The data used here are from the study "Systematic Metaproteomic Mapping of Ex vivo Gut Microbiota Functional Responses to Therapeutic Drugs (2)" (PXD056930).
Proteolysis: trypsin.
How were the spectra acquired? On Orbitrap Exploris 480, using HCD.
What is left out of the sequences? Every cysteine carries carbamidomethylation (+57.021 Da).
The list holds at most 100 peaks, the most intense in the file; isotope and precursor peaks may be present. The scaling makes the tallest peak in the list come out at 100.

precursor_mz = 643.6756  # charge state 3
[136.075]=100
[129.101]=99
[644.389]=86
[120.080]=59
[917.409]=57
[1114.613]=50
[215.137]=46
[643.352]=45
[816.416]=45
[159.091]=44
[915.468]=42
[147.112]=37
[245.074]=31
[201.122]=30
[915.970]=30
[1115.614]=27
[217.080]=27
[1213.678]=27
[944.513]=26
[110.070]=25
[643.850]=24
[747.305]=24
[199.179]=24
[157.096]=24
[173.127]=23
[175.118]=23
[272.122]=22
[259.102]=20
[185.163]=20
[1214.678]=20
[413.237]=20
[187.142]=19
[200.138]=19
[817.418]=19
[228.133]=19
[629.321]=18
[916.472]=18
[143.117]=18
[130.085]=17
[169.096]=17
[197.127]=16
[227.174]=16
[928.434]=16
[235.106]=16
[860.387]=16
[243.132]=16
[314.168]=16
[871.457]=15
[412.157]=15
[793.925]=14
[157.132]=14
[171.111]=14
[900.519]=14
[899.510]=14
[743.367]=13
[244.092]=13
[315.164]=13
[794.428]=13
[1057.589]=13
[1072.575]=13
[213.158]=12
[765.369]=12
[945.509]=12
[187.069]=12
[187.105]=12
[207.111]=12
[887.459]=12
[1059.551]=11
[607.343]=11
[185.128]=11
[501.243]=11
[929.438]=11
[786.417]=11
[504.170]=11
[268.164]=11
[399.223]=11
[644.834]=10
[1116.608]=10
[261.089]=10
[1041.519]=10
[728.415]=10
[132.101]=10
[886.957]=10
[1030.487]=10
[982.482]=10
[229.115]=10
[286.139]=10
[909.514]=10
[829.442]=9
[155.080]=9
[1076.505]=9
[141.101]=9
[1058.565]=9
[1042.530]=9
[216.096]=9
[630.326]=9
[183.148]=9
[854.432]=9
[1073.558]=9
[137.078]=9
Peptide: VGDAMEIVGIKPDRLNTT [high]
Elemental formula: C82H141N23O28S; Theoretical neutral mass: 1928.0037 Da; Precursor mass error: +0.7 ppm; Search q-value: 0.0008; Neutral mass: 1928.005 Da; Termini: one end was not made by the enzyme; Residues the ladder does not order: M5-I7, P12-T18
Marked peaks: 816.416 y7 | 944.513 y8 +K | 1057.589 y9 +I | 1114.613 y10 +G | 1213.678 y11 +V | 607.343 y11 2+ | 793.925 y14 2+ +MEI | 829.442 y15 2+ +A | 886.957 y16 2+ +D | 915.468 y17 2+ +G | 157.096 b2 +VG | 272.122 b3 +D | 129.101 a2 | 244.092 internal GDA | 399.223 internal EIVG | 794.428 y14 2+ M+1 | 817.418 y7 M+1 | 887.459 y16 2+ M+1 | 915.970 y17 2+ M+1 | 916.472 y17 2+ M+2 | 945.509 y8 M+1 | 1115.614 y10 M+1 | 1116.608 y10 M+2 | 1214.678 y11 M+1